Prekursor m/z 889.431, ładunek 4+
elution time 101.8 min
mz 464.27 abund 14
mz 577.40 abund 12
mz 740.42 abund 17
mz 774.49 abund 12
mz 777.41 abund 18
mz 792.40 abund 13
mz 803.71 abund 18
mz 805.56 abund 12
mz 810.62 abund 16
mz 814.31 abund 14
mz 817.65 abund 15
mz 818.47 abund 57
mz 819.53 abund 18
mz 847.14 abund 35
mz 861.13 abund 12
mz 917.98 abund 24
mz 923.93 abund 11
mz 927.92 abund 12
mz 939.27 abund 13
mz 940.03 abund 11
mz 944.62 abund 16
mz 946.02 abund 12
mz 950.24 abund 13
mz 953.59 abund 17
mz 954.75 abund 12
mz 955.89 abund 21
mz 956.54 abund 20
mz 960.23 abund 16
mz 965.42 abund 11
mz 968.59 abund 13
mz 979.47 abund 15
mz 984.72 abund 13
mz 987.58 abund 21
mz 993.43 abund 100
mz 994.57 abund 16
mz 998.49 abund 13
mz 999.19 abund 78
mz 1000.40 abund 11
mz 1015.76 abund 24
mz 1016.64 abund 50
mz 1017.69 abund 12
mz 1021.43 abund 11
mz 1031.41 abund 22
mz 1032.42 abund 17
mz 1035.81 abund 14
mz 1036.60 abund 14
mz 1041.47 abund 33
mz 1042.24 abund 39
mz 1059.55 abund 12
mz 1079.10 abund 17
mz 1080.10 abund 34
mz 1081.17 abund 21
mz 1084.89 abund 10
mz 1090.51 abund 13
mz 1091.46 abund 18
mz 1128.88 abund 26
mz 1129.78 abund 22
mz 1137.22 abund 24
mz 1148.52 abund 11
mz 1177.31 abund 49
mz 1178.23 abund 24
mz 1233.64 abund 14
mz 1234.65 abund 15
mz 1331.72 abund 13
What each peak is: no ion series assigned
Peptide call: no reliable match
Measured neutral mass: 3553.695 Da

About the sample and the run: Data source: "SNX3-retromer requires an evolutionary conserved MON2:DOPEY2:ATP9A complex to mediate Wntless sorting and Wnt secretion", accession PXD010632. The sample under study is from Homo sapiens. The peptides result from digestion with trypsin. Note that the data were acquired on LTQ Orbitrap Velos with CID fragmentation. Fragment tolerance: 0.5 m/z.